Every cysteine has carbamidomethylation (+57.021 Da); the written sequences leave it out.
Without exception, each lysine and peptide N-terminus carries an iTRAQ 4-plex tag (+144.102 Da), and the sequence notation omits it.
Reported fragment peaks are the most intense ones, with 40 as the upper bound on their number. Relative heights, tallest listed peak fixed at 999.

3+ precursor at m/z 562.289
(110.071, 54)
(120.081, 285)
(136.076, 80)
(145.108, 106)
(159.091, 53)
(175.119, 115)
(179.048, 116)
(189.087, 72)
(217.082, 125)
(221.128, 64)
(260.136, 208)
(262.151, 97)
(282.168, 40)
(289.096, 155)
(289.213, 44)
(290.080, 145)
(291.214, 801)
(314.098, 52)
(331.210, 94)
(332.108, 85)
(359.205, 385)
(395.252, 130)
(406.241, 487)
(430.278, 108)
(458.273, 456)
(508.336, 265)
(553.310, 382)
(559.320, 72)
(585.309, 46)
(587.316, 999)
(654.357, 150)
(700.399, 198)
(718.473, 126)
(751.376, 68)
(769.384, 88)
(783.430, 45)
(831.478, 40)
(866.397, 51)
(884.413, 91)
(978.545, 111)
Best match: DVVELTDDTFDK [near certain, 99%]
Theoretical neutral mass: 1683.8447 Da
Explained intensity: 76%
Cleavages seen: 11 of 11
Taxon: Mus musculus
Measured neutral mass: 1683.845 Da
Peaks accounted for: 291.21 -> y1, 406.24 -> y2, 553.31 -> y3, 654.36 -> y4, 769.38 -> y5, 884.41 -> y6, 260.14 -> b1, 359.21 -> b2, 458.27 -> b3, 587.32 -> b4, 700.40 -> b5, 751.38 -> y5-H2O, 866.40 -> y6-H2O, 783.43 -> b6-H2O, 331.21 -> a2, 430.28 -> a3, 559.32 -> a4, 189.09 -> TD-CO internal, 217.08 -> TD internal, 314.10 -> TDD-H2O internal, 332.11 -> TDD internal, 120.08 -> Imm-F, 145.11 -> whole tag

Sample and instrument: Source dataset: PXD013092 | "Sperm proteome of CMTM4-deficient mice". The sample analysed here came from Mus musculus. Conditions of this sample: material: sperm; itraq mix: Cmtm4 knockout and wild type. The protein sample was treated with trypsin for digestion. Instrument used: Q Exactive.